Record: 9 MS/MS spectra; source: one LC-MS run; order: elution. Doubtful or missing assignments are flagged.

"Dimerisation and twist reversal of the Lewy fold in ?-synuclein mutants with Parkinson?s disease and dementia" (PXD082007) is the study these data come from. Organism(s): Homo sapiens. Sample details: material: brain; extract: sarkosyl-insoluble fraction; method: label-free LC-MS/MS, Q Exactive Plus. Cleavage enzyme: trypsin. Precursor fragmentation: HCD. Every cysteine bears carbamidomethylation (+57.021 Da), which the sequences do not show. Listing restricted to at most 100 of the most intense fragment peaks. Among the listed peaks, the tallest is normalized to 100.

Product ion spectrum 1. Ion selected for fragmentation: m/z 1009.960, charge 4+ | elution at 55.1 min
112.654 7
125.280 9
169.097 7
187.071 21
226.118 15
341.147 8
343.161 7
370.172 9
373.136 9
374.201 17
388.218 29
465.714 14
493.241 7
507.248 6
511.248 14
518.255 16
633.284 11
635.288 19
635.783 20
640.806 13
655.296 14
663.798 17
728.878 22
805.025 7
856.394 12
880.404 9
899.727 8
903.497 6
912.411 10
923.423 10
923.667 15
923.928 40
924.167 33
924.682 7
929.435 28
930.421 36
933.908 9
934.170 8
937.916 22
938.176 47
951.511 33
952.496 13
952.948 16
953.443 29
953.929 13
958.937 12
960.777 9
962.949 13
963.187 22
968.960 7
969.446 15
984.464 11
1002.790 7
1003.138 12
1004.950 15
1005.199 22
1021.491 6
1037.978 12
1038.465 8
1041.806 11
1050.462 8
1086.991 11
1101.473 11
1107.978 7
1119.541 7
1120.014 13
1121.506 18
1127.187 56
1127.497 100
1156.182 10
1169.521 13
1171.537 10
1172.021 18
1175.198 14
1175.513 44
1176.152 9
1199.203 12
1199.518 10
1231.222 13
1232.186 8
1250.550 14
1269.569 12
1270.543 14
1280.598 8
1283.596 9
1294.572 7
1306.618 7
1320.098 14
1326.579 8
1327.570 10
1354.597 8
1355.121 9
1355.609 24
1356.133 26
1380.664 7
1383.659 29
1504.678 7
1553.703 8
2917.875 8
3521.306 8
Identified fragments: none
First choice: no confident match

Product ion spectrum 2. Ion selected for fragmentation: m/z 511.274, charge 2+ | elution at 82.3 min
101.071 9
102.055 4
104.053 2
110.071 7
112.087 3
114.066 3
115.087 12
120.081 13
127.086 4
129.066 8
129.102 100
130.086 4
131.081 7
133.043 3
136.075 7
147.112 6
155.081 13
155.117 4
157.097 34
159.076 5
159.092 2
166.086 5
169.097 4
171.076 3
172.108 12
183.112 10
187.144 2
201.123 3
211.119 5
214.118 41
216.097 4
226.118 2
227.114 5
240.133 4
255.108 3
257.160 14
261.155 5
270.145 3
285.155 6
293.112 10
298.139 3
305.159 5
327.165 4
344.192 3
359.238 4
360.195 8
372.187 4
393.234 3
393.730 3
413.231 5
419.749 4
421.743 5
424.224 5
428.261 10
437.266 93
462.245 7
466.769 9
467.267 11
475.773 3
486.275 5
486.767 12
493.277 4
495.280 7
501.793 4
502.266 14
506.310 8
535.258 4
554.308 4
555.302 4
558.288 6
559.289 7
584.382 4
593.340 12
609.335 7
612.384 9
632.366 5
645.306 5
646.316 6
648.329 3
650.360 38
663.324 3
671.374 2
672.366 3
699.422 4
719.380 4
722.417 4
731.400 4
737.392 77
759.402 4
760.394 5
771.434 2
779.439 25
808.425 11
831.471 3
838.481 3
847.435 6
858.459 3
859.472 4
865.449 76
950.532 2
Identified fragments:
ion	m/z
int(GA-CO)	101.071
imm R-NH3	112.087
imm F	120.081
int(GA)	129.066
a(2)	129.102
int(AS-CO)	131.081
b(2)	157.097
int(AS)	159.076
b(3)	214.118
int(GAS)	216.097
a(4)	257.160
b(4)	285.155
a(5)	344.192
y(3)	359.238
y(7)-H2O²⁺	360.195
b(5)	372.187
y(9)-H2O²⁺	424.224
precursor-H2O²⁺	502.266
y(4)	506.310
y(5)	593.340
y(6)	650.360
y(7)-H2O	719.380
y(7)	737.392
y(8)	808.425
y(9)-H2O	847.435
y(9)	865.449
First choice: GVGASGSFRLA, probability 0.99

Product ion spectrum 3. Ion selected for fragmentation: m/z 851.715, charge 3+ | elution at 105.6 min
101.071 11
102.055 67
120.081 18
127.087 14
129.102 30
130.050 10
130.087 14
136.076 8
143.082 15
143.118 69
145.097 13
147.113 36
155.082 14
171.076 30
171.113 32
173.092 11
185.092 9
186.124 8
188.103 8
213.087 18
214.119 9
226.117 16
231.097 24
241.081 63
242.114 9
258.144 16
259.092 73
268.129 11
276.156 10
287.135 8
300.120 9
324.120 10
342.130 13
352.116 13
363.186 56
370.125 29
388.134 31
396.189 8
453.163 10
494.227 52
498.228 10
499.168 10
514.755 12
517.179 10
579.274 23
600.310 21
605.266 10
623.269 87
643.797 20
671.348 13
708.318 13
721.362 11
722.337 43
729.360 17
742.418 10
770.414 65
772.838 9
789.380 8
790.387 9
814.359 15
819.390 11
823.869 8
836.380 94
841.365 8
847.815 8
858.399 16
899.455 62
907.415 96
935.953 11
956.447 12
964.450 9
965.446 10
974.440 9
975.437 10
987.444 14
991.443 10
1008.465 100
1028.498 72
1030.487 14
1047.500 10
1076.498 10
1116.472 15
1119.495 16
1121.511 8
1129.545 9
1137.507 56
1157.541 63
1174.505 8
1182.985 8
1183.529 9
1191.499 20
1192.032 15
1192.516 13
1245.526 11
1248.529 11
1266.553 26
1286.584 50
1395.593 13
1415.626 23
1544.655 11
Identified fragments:
ion	m/z
imm E	102.055
y(1)-H2O	129.102
y(1)-NH3	130.087
a(2)	143.118
y(1)	147.113
b(2)	171.113
y(3)-H2O²⁺	173.092
int(NV-CO)	186.124
int(ET-H2O)	213.087
int(NV)	214.119
int(ET)	231.097
int(EE-H2O)	241.081
b(3)	258.144
int(EE)	259.092
y(2)	276.156
int(TAN)	287.135
y(3)	363.186
int(EEE-H2O)	370.125
int(EEE)	388.134
y(4)	494.227
b(10)²⁺	514.755
int(EEEE)	517.179
b(11)²⁺	579.274
b(6)	600.310
y(5)	623.269
b(12)²⁺	643.797
b(7)	671.348
b(13)²⁺	708.318
y(6)	722.337
a(8)	742.418
b(8)	770.414
b(14)²⁺	772.838
b(15)-H2O²⁺	814.359
y(7)	836.380
b(9)	899.455
y(8)	907.415
y(9)-NH3	991.443
y(9)	1008.465
b(10)	1028.498
y(19)²⁺	1119.495
a(11)	1129.545
y(10)	1137.507
b(11)	1157.541
y(11)-H2O	1248.529
y(11)	1266.553
b(12)	1286.584
y(12)	1395.593
b(13)	1415.626
b(14)	1544.655
First choice: GLSGERAVEEEEEETANVEMSEK via the M+1 peak, probability 0.99

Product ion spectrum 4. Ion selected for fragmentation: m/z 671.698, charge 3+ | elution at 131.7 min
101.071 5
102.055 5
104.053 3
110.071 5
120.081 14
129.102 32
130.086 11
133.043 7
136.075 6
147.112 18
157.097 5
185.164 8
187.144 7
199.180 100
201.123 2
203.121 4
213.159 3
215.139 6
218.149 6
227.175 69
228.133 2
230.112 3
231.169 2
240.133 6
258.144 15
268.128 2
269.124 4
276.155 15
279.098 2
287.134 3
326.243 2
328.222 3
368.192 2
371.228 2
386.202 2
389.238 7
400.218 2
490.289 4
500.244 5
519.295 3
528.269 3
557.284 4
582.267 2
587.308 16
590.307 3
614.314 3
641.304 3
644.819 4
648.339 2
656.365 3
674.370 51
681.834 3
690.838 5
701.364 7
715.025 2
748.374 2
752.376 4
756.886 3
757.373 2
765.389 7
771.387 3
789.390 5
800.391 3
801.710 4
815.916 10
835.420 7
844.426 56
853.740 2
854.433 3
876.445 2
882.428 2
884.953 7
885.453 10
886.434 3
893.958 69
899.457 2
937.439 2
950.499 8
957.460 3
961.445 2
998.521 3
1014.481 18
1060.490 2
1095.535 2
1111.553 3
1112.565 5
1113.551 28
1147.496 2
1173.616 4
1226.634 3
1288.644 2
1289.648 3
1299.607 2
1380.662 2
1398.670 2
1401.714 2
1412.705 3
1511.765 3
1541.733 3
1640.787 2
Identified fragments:
ion	m/z
imm Q	101.071
imm E	102.055
y(1)-H2O	129.102
y(1)-NH3	130.086
y(1)	147.112
int(VG)	157.097
int(LV-CO)	185.164
int(TI-CO)	187.144
a(2)	199.180
int(LV)	213.159
int(TI)	215.139
b(2)	227.175
int(TQ)	230.112
y(2)-H2O	258.144
int(GTQ-H2O)	269.124
y(2)	276.155
int(GTQ)	287.134
b(3)	326.243
y(3)-H2O	371.228
int(VGTQ)	386.202
y(3)	389.238
int(GTQI)	400.218
y(4)	490.289
int(DLRD)	500.244
int(PSTIE)	528.269
y(10)²⁺	587.308
y(11)²⁺	644.819
y(6)-H2O	656.365
y(6)	674.370
y(12)²⁺	701.364
y(13)-NH3²⁺	756.886
y(13)²⁺	765.389
y(7)-H2O	771.387
y(7)	789.390
y(14)²⁺	815.916
y(15)-H2O²⁺	835.420
y(15)²⁺	844.426
y(16)-H2O²⁺	884.953
y(16)-NH3²⁺	885.453
y(16)²⁺	893.958
y(17)²⁺	950.499
y(10)	1173.616
y(11)	1288.644
y(11) 13C	1289.648
y(12)	1401.714
y(13)-H2O	1511.765
First choice: LLVGTQIDLRDDPSTIEK, probability 0.99

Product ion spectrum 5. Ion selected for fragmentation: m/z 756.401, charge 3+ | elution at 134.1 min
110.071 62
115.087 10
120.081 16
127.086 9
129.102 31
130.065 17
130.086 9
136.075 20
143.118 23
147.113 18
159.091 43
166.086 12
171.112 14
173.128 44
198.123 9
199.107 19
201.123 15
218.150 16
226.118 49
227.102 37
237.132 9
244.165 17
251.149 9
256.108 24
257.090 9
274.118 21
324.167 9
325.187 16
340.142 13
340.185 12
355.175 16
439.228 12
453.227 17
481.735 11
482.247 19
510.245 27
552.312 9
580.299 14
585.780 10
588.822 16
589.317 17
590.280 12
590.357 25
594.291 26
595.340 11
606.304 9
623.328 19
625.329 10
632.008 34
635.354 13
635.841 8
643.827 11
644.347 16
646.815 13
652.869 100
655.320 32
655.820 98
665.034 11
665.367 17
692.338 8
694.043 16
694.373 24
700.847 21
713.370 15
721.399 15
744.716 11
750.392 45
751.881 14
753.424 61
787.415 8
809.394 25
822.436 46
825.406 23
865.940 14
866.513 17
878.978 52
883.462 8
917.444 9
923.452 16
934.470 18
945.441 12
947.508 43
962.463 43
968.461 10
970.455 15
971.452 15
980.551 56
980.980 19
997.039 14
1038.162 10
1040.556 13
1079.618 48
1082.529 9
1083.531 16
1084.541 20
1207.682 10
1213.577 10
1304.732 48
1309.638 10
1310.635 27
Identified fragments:
ion	m/z
imm H	110.071
y(1)-H2O	129.102
y(1)-NH3	130.086
imm Y	136.075
y(1)	147.113
imm W	159.091
int(VT-CO)	173.128
int(PQ-CO)	198.123
int(VT)	201.123
int(PQ)	226.118
int(VH)	237.132
int(HI)	251.149
b(2)-H2O	256.108
b(2)	274.118
int(SVH)	324.167
int(PQV)	325.187
int(AMH)	340.142
b(3)-H2O	355.175
int(PQVN)	439.228
int(HIAM)	453.227
b(8)²⁺	481.735
a(4)	482.247
b(4)	510.245
int(PQVNI)	552.312
b(10)-NH3²⁺	585.780
y(5)	590.357
b(10)²⁺	594.291
y(10)-H2O²⁺	595.340
b(5)	623.328
y(16)³⁺	632.008
b(11)²⁺	643.827
y(11)²⁺	652.869
y(17)³⁺	665.034
y(17)³⁺ 13C	665.367
b(12)-NH3²⁺	692.338
y(18)³⁺	694.043
y(18)³⁺ 13C	694.373
b(12)²⁺	700.847
y(12)²⁺	721.399
precursor-NH3³⁺	750.392
y(6)	753.424
y(14)²⁺	822.436
b(7)	825.406
y(7)	866.513
y(15)²⁺	878.978
b(16)-NH3²⁺	923.452
a(8)	934.470
y(16)²⁺	947.508
b(8)	962.463
y(8)	980.551
y(17)²⁺	997.039
y(18)²⁺	1040.556
y(9)	1079.618
y(10)	1207.682
y(11)	1304.732
First choice: WSVHIAMHPQVNIYSVTRK via the M+1 peak, probability 0.99

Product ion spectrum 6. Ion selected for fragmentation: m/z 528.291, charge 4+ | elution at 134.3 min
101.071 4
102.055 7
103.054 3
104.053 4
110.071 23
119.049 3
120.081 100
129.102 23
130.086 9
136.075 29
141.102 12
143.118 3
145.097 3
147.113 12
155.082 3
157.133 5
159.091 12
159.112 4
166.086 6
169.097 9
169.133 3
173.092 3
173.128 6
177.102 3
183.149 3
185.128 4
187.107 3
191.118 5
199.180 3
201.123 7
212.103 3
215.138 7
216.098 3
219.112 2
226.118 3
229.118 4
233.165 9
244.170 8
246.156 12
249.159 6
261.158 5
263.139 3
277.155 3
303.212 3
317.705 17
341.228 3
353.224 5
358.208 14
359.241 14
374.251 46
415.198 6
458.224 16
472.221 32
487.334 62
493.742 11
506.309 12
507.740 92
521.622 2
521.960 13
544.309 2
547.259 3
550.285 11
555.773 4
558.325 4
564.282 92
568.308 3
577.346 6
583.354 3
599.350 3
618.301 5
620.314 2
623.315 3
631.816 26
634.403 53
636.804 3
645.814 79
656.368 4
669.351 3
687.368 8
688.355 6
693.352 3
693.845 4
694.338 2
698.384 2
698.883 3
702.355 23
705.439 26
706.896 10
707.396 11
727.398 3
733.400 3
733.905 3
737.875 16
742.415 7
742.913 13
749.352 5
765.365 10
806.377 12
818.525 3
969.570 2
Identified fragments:
ion	m/z
imm E	102.055
imm H	110.071
imm F	120.081
y(1)-H2O	129.102
y(1)-NH3	130.086
imm Y	136.075
y(1)	147.113
int(AL-CO)	157.133
a(2)	159.112
b(2)-H2O	169.097
int(AL)	185.128
b(2)	187.107
int(AF-CO)	191.118
int(AF)	219.112
int(FL-CO)	233.165
y(4)²⁺	244.170
int(LY-CO)	249.159
int(FL)	261.158
int(LY)	277.155
y(2)	303.212
y(5)²⁺	317.705
int(LAR)	341.228
y(6)²⁺	353.224
y(3)	374.251
b(8)²⁺	472.221
y(4)	487.334
b(9)²⁺	507.740
b(10)-NH3²⁺	555.773
b(10)²⁺	564.282
y(10)²⁺	583.354
b(5)	620.314
y(5)	634.403
b(11)-H2O²⁺	636.804
b(11)²⁺	645.814
b(12)-H2O²⁺	693.352
b(12)-NH3²⁺	693.845
b(12)²⁺	702.355
y(6)	705.439
b(13)²⁺	737.875
b(6)	749.352
b(7)	806.377
y(7)	818.525
First choice: SVRYNEGHALYLAFLARK via the M+2 peak, probability 0.99

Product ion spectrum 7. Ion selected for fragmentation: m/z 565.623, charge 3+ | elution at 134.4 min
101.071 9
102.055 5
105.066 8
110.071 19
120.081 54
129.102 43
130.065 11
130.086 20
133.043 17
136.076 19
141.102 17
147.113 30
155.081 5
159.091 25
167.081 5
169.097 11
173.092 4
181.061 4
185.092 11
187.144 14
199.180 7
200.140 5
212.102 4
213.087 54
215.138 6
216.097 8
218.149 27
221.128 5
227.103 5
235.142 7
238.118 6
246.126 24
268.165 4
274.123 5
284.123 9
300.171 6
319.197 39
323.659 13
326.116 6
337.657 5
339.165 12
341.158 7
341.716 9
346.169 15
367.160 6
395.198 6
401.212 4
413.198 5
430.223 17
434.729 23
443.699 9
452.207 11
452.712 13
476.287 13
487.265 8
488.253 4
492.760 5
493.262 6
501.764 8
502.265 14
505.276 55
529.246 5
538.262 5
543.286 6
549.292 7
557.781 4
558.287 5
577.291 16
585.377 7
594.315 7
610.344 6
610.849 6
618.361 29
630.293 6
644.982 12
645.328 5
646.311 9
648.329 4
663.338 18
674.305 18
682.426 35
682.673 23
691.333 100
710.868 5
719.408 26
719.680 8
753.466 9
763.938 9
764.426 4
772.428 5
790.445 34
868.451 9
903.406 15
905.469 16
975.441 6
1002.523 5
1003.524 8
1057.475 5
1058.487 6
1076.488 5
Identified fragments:
ion	m/z
imm F	120.081
y(1)-H2O	129.102
y(1)-NH3	130.086
a(1)	133.043
y(1)	147.113
int(AT-H2O)	155.081
imm W	159.091
int(AT)	173.092
int(PD-CO)	185.092
int(TI-CO)	187.144
y(2)-H2O	200.140
int(NP)	212.102
int(PD)	213.087
int(TI)	215.138
y(2)	218.149
a(2)	246.126
b(2)	274.123
int(PDA)	284.123
int(IW)	300.171
y(3)	319.197
b(5)-NH3²⁺	337.657
b(5)²⁺	346.169
b(3)-NH3	413.198
b(3)	430.223
b(7)-NH3²⁺	443.699
b(7)²⁺	452.207
b(7)²⁺ 13C	452.712
y(4)-H2O	487.265
y(4)-NH3	488.253
y(9)-H2O²⁺	492.760
y(9)-H2O²⁺ 13C	493.262
y(9)²⁺	501.764
int(TIWT)	502.265
y(4)	505.276
b(9)-H2O²⁺	529.246
a(4)	549.292
b(4)	577.291
y(5)	618.361
a(5)	663.338
b(5)-NH3	674.305
b(5)	691.333
y(6)	719.408
y(7)-H2O	772.428
y(7)	790.445
b(7)	903.406
y(8)	905.469
y(9)	1002.523
y(9) 13C	1003.524
First choice: CLRFNPDATIWTAK via the M+2 peak, probability 0.99

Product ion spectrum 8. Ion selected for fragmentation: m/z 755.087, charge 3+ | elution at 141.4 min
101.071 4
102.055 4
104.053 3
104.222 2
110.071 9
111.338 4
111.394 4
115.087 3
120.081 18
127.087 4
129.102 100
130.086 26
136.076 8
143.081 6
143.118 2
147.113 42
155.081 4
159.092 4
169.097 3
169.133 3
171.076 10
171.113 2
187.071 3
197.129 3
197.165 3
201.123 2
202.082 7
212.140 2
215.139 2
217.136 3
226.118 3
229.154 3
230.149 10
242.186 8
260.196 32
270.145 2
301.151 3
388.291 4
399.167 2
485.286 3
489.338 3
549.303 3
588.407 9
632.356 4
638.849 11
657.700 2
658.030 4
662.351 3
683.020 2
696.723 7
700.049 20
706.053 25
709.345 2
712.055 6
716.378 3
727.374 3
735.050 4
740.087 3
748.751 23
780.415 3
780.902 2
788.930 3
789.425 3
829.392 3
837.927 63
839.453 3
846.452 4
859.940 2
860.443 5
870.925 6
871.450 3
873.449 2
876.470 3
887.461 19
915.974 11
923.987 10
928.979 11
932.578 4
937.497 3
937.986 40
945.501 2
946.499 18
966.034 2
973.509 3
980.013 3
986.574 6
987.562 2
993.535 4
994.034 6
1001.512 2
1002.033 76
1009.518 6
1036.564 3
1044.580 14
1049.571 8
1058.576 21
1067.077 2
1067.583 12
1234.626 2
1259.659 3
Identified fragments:
ion	m/z
imm Q	101.071
imm F	120.081
y(1)-H2O	129.102
y(1)-NH3	130.086
y(1)	147.113
imm W	159.092
int(VT)	201.123
b(2)	202.082
int(TK-H2O)	212.140
int(TK)	230.149
y(2)-H2O	242.186
y(2)	260.196
y(3)	388.291
int(PWD)	399.167
y(4)	489.338
y(5)	588.407
b(10)²⁺	638.849
int(PWDVTK)	727.374
precursor-H2O³⁺	748.751
b(12)²⁺	780.415
b(13)²⁺	837.927
b(7)	860.443
b(14)²⁺	887.461
b(15)-H2O²⁺	928.979
b(15)²⁺	937.986
y(15)-NH3²⁺	966.034
y(8)	986.574
b(16)²⁺	1002.033
b(17)-H2O²⁺	1049.571
b(17)²⁺	1058.576
b(10)-NH3	1259.659
First choice: SNLNRQFLFRPWDVTKLK via the M+1 peak, probability 0.99

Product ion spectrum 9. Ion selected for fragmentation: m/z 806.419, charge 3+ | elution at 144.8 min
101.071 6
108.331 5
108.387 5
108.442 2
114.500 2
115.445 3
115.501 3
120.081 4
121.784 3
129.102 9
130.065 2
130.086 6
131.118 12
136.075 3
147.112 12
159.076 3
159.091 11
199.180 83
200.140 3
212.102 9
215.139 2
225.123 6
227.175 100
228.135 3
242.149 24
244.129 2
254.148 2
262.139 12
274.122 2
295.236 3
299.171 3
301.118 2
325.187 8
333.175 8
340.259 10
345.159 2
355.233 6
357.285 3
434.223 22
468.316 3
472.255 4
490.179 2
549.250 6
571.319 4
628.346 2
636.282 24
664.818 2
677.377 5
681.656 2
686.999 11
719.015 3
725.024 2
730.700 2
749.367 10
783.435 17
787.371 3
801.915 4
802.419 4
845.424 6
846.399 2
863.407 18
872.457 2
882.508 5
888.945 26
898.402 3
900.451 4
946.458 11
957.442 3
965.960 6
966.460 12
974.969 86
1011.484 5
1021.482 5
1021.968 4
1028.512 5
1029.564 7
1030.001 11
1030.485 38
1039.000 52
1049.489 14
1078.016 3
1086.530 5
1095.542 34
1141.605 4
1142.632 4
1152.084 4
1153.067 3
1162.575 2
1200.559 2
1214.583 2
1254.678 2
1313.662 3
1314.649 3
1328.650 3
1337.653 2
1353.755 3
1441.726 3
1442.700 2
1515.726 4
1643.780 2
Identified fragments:
ion	m/z
imm Q	101.071
y(1)-H2O	129.102
y(1)-NH3	130.086
y(1)	147.112
imm W	159.091
a(2)	199.180
int(LN-CO)	200.140
b(2)	227.175
int(LN)	228.135
int(IQ)	242.149
y(2)-H2O	244.129
y(2)	262.139
int(IQG)	299.171
y(3)	333.175
b(3)	340.259
int(LIQ)	355.233
y(4)	434.223
b(4)	468.316
y(5)	549.250
y(6)	636.282
y(20)³⁺	730.700
y(7)	749.367
y(14)²⁺	801.915
y(14)²⁺ 13C	802.419
y(15)²⁺	845.424
y(8)	863.407
y(16)²⁺	888.945
y(17)²⁺	946.458
y(18)-H2O²⁺	965.960
y(18)-NH3²⁺	966.460
y(18)²⁺	974.969
y(19)-H2O²⁺	1030.001
y(19)-NH3²⁺	1030.485
y(19)²⁺	1039.000
y(9)	1049.489
y(20)-H2O²⁺	1086.530
y(20)²⁺	1095.542
y(21)²⁺	1152.084
y(10)	1162.575
b(12)	1254.678
First choice: LLIQGDSSGRLNIWNISDTADK via the M+1 peak, probability 0.99